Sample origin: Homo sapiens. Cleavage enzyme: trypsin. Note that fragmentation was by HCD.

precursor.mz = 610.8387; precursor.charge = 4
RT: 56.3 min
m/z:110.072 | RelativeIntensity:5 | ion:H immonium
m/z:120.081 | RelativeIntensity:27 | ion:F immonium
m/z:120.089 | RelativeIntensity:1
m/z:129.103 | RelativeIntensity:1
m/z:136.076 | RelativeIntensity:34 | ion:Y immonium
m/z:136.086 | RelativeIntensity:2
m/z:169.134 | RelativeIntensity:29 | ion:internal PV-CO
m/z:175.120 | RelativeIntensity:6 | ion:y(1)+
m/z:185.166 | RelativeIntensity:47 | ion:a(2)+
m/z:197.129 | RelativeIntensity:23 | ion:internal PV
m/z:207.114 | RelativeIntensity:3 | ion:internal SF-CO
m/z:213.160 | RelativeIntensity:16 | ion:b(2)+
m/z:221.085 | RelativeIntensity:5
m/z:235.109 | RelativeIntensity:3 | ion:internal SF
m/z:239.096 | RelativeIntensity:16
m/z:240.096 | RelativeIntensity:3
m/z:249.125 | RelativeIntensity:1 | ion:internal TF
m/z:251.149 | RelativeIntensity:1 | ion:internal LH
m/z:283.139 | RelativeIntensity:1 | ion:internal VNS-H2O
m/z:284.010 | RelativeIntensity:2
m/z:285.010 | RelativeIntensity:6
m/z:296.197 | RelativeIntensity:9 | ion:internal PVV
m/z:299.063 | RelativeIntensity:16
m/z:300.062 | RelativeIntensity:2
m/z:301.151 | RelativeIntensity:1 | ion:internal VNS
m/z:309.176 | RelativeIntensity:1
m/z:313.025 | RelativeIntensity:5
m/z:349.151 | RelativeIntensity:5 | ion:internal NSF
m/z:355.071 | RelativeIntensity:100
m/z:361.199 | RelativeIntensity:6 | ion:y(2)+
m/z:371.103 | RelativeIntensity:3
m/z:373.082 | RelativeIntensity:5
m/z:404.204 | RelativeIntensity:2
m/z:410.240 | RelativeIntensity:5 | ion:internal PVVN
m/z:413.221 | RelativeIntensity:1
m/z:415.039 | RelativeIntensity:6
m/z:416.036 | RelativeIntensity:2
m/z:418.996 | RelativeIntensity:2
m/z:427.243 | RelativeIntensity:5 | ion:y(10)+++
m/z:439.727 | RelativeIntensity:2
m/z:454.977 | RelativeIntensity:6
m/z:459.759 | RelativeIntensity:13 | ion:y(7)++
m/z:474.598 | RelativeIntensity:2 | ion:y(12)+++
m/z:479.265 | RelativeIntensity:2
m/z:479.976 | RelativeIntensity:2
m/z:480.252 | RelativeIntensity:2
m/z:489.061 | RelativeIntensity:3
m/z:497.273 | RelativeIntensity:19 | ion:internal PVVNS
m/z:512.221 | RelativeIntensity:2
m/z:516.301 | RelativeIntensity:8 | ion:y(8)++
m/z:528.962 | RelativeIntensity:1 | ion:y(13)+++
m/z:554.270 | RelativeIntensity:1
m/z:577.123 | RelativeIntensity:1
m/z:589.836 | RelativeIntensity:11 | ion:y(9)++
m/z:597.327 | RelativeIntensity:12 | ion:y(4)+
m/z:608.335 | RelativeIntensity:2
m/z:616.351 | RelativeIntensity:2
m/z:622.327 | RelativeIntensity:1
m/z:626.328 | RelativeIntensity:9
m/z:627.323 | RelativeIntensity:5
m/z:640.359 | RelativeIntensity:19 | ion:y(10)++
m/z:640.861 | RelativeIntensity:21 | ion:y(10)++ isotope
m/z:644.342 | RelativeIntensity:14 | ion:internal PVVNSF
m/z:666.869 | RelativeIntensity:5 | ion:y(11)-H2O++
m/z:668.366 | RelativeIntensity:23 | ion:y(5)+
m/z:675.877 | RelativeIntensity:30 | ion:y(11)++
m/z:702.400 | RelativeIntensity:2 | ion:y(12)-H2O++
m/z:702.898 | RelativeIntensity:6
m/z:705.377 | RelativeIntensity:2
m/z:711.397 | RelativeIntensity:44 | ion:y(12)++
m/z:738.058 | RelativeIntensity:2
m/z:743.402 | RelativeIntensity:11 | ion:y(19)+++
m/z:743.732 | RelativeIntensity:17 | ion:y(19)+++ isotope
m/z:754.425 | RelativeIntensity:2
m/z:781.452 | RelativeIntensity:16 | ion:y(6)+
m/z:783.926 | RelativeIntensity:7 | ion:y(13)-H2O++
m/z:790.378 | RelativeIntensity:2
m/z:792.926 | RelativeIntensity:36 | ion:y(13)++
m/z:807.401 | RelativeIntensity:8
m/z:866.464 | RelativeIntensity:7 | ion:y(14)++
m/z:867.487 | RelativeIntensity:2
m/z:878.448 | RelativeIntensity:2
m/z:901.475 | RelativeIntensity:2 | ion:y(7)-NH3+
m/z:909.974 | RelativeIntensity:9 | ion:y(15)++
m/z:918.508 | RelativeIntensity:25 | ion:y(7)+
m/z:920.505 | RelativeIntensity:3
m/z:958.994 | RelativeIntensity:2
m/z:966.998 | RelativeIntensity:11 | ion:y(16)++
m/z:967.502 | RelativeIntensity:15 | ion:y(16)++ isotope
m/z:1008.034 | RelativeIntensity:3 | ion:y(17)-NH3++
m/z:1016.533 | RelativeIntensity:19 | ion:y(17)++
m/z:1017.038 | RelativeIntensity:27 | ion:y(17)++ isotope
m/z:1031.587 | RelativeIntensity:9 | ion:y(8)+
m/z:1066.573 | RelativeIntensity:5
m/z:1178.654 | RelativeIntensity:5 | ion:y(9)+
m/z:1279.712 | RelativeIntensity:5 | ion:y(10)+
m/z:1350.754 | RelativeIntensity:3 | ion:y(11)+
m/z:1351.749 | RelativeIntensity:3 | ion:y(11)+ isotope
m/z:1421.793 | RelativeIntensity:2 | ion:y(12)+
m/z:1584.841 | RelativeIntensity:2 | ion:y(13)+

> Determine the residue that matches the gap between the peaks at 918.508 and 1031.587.
Spacing 113.079 -> leucine or isoleucine (L/I), residue mass 113.084.

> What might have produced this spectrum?
VIPVVNSFYAATFLHLAHVWR
P(correct): 0.99

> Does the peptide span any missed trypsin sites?
The peptide contains none.

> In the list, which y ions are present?
y1, y2, y4, y5, y6, y7, y8, y9, y10, y11, y12, y13, y14, y15, y16, y17 and y19.

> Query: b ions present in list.
b2.

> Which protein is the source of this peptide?
ELMO domain-containing protein 3 (ELMOD3, Q96FG2), residues 280 to 300.